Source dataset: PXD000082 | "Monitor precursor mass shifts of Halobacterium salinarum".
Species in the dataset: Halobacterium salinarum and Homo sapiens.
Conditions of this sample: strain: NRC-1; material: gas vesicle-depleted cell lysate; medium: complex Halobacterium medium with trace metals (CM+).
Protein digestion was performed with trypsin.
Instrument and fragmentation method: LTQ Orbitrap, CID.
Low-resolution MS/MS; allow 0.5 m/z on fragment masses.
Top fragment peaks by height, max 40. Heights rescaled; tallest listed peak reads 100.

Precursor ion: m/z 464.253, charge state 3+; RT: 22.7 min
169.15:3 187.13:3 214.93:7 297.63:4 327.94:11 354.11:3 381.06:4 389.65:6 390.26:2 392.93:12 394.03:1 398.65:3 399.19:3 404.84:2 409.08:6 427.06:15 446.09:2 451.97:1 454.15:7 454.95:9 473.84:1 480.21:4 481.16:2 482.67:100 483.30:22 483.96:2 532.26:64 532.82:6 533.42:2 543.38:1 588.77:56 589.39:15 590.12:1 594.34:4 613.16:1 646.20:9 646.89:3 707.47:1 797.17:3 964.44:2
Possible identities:
#1 VDIVGEAINPHAR 0.99
Modifications: none | Explained intensity: 77% | Bond coverage: 9 of 12 | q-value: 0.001 | From protein: A-type ATP synthase subunit B (atpB, Q9HNE4) | Residues: 107-119 | Neutral mass: 1389.737 Da
Fragment assignments:
169.15 3 n/a
187.13 3 a2
214.93 7 b2
297.63 4 n/a
327.94 11 b3
354.11 3 y6^2
381.06 4 n/a
389.65 6 y7^2
390.26 2 n/a
392.93 12 y11^3
394.03 1 n/a
398.65 3 n/a
399.19 3 n/a
404.84 2 n/a
409.08 6 b4-H2O
427.06 15 b4
446.09 2 n/a
451.97 1 n/a
454.15 7 y8^2
454.95 9 n/a
473.84 1 n/a
480.21 4 y4
481.16 2 y4 M+1
482.67 100 y9^2
483.30 22 n/a
483.96 2 n/a
532.26 64 y10^2
532.82 6 n/a
533.42 2 n/a
543.38 1 n/a
588.77 56 y11^2
589.39 15 n/a
590.12 1 n/a
594.34 4 y5
613.16 1 b6
646.20 9 y12^2
646.89 3 n/a
707.47 1 n/a
797.17 3 b8
964.44 2 n/a